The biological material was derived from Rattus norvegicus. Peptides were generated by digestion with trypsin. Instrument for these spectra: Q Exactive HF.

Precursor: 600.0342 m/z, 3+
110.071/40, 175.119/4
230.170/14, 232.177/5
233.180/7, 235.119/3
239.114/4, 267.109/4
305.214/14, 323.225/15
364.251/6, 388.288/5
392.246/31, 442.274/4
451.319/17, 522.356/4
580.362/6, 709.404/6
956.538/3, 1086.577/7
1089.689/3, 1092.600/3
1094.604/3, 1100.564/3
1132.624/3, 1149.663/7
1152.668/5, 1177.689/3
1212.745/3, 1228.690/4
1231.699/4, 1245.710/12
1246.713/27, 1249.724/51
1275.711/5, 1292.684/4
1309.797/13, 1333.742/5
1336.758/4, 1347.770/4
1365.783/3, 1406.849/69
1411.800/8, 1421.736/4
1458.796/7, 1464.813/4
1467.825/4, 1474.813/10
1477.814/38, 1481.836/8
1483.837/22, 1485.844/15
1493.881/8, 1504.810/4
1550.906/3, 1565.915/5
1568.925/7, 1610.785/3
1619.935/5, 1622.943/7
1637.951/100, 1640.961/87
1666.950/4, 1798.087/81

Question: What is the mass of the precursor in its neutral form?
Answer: The neutral mass is 1797.081 Da, from (m/z − 1.00728) × 3.

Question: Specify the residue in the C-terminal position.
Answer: Lysine, symbol K.

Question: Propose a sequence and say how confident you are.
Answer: {"(tmtpro)-SPPAK(tmtpro)EEK(tmtpro)": "near certain, 99%"}

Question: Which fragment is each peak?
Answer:
305.214  cleaved tag
364.251  a1
392.246  b1
451.319  y1
580.362  y2
709.404  y3
1089.689  b5
1212.745  y5
1309.797  y6
1347.770  b7
1406.849  y7
1798.087  parent

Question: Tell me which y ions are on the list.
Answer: y1, y2, y3, y5, y6 and y7.